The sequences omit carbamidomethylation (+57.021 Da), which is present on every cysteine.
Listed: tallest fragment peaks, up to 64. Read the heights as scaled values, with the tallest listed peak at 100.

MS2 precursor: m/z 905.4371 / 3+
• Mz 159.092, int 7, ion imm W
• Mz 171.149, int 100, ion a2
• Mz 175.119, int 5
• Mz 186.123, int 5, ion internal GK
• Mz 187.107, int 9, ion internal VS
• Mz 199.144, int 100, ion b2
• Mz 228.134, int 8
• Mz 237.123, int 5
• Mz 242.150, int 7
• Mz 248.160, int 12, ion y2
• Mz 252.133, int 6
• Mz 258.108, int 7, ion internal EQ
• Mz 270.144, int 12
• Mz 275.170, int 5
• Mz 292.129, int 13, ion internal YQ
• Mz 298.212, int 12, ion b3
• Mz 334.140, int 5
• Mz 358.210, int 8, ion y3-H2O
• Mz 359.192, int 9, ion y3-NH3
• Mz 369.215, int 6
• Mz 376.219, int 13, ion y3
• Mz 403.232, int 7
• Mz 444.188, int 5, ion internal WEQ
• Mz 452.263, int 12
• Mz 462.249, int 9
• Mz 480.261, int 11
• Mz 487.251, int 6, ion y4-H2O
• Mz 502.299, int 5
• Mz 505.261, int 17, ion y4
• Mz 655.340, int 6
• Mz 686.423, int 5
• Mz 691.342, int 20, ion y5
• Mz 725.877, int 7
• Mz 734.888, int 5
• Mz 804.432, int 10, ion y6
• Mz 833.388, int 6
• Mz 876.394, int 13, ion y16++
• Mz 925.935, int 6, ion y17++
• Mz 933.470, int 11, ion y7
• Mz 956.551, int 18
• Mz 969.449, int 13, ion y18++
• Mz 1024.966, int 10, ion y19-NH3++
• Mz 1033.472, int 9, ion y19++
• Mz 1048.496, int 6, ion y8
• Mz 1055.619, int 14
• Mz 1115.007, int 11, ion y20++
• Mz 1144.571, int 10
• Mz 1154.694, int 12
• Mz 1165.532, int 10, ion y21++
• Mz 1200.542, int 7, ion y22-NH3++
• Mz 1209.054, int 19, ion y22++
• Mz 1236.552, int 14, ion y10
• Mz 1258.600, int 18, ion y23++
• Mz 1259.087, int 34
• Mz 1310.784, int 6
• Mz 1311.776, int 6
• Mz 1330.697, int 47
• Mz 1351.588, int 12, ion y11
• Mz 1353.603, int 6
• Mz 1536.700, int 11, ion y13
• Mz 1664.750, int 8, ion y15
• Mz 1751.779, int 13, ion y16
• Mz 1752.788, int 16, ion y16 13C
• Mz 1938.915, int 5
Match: VVVSTYQSVSGAGKDGMDELWEQTK
Match confidence: 99%
Chemical formula: C117H184N30O42S
Calculated mass: 2713.2905 Da
Matched intensity: 66%
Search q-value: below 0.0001
Protein: Aspartate-semialdehyde dehydrogenase (asd, Q5LM52)
Protein positions: 151-175
Observed mass: 2713.289 Da
Residues whose order the peaks leave open: G11-A12, G13-K14, G16-M17, T24-K25

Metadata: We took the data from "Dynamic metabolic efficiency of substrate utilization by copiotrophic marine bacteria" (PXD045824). Species in the dataset: Alteromonas macleodii and Ruegeria pomeroyi DSS-3. For digestion, trypsin was used. These spectra were measured on Orbitrap Fusion.